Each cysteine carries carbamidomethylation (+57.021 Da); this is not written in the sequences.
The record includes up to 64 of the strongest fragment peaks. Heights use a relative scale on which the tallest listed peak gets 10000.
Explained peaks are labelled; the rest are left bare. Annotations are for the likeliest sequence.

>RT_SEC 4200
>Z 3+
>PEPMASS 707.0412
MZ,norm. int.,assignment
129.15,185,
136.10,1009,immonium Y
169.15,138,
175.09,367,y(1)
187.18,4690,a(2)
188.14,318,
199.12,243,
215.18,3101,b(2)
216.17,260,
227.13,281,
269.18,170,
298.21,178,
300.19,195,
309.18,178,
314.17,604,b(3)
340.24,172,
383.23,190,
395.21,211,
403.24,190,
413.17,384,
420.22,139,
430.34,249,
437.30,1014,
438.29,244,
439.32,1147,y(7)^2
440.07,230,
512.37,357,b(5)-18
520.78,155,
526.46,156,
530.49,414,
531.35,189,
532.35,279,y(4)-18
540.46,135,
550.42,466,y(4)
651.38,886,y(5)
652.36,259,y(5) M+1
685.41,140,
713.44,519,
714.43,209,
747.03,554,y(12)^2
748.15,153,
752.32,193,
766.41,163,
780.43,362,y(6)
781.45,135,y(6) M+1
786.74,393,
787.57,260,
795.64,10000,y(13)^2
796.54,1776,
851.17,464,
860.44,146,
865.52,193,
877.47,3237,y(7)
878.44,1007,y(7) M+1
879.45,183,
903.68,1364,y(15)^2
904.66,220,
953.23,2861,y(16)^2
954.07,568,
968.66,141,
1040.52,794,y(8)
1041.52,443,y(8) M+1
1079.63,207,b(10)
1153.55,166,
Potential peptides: {"TLVSEPPNKLYPETFVER": "near certain"}
Molecular formula: C97H151N23O30; Calculated mass: 2118.0997 Da; Mass error: +1.0 ppm; Cleavages seen: 10 of 17; Precursor neutral mass: 2118.102 Da; Residues whose order the peaks leave open: T1-L2, S4-E5, P7-L10, F15-E17

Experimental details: The study covers Rhizobium sp. Leaf68 and Sphingomonas sp. Leaf257. Protease: trypsin. Acquisition: HCD on Orbitrap Fusion. MS2 resolution: low (0.5 m/z tolerance).